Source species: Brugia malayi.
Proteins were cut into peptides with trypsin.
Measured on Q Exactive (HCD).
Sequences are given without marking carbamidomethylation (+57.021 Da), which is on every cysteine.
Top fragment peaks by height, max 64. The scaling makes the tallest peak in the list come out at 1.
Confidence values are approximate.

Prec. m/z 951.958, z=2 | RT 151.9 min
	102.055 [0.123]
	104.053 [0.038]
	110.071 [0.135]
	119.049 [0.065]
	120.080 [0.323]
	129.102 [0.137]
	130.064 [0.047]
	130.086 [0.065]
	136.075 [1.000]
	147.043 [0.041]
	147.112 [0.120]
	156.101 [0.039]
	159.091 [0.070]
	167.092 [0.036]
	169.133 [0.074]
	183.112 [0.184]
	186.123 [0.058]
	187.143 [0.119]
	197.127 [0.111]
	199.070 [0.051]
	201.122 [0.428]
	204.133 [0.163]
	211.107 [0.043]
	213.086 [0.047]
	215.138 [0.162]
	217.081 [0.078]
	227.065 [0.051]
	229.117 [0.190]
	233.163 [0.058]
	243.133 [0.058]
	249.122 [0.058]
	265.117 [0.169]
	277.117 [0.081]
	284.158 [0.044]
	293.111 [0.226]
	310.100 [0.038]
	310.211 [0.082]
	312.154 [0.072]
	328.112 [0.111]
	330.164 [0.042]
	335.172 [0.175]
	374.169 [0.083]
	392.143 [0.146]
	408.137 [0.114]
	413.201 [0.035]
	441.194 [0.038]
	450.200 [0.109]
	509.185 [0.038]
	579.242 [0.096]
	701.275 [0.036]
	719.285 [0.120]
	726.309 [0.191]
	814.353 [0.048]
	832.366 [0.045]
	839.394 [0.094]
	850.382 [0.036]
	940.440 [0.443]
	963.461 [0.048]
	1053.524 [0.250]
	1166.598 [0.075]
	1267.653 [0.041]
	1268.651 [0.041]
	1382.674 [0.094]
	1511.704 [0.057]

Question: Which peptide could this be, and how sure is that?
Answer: EVYEDTLITLFEDMGK
Est. probability: 99%

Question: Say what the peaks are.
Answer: a1 102.055 | Imm-M 104.053 | Imm-F 120.080 | y1-H2O 129.102 | y1-NH3 130.086 | Imm-Y 136.075 | y1 147.112 | y2-H2O 186.123 | int(TL-CO) 187.143 | int(TL-H2O) 197.127 | int(DT-H2O) 199.070 | a2 201.122 | y2 204.133 | b2-H2O 211.107 | int(TL) 215.138 | int(DT) 217.081 | b2 229.117 | int(FE-CO) 249.122 | int(YE-CO) 265.117 | int(FE) 277.117 | int(YE) 293.111 | int(DTL-H2O) 312.154 | int(DTL) 330.164 | y3 335.172 | b3-H2O 374.169 | int(FED) 392.143 | int(YED) 408.137 | y4 450.200 | int(YEDT) 509.185 | y5 579.242 | b6-H2O 719.285 | y6 726.309 | b7-H2O 832.366 | y7 839.394 | b7 850.382 | y8 940.440 | b8 963.461 | y9 1053.524 | y10 1166.598 | y11 1267.653 | y11 iso1 1268.651 | y12 1382.674